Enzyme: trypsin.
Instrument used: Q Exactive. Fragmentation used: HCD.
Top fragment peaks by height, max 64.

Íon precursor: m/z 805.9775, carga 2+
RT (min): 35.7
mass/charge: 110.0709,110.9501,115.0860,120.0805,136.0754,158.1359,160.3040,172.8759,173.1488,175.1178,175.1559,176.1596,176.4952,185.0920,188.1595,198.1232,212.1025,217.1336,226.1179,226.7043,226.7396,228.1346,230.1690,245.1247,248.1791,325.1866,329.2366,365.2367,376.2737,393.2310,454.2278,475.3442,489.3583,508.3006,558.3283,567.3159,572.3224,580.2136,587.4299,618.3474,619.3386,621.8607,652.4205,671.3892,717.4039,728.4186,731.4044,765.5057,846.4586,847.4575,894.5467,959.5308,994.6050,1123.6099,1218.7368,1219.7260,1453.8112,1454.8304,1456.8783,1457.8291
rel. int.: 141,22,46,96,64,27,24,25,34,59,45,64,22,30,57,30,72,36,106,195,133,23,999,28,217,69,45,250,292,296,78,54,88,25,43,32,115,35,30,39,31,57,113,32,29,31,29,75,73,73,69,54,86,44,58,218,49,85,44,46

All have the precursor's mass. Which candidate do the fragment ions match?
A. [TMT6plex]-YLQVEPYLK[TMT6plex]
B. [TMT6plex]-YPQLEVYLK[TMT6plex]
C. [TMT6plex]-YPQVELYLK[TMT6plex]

C, [TMT6plex]-YPQVELYLK[TMT6plex]. b and y ions that find a matching peak: 6 for A, 8 for B and 11 for C.

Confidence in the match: very strong, 99%
Ions assigned:
y1: 376.2737
y2: 489.3583
y3: 652.4205
y4: 765.5057
y5: 894.5467
y8: 1218.7368
b1: 393.2310
b3: 618.3474
b4: 717.4039
b5: 846.4586
b6: 959.5308
a1: 365.2367
int. PQV: 325.1866
int. PQVE: 454.2278
int. PQVEL: 567.3159
immonium Y: 136.0754
cleaved tag: 230.1690
b5 iso1: 847.4575